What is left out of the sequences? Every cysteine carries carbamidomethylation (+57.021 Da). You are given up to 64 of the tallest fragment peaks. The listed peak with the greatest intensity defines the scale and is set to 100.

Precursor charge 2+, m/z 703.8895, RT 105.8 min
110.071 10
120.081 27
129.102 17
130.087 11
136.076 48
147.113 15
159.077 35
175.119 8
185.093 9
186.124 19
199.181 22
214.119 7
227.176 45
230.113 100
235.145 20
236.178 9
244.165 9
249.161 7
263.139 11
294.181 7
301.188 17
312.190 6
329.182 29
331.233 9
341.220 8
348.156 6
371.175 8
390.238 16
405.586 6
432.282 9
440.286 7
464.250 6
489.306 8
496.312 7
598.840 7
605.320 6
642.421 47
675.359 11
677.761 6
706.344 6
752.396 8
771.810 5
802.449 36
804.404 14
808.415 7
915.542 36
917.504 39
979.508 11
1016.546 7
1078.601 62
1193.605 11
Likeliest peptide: TGAVYLCPLTALK, very strong, 99%
Modified residues: only the fixed ones; Molecular formula: C64H107N15O18S; Intensity explained: 60%; Protein match: Integrin alpha 3 variant B (Itga3, I4DUB5); Protein positions: 88-100; Precursor neutral mass: 1405.764 Da; Order taken from the database: T1-G2, P8-L9, A11-L12
Annotation: 129.10 y(1)-H2O, 130.09 y(1)-NH3, 136.08 Y immonium, 147.11 y(1), 159.08 b(2), 230.11 b(3), 235.15 internal VY-CO, 263.14 internal VY, 294.18 internal PLT-H2O, 301.19 a(4), 312.19 internal PLT, 329.18 b(4), 331.23 y(3), 371.18 internal LCP, 432.28 y(4), 496.31 internal PLTAL, 605.32 b(6), 642.42 y(6), 802.45 y(7), 915.54 y(8), 1078.60 y(9)

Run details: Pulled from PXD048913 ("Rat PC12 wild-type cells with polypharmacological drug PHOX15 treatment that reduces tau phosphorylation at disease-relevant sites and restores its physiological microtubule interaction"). The specimen is from Rattus norvegicus. Peptides were produced with trypsin as the protease. Run on Q Exactive.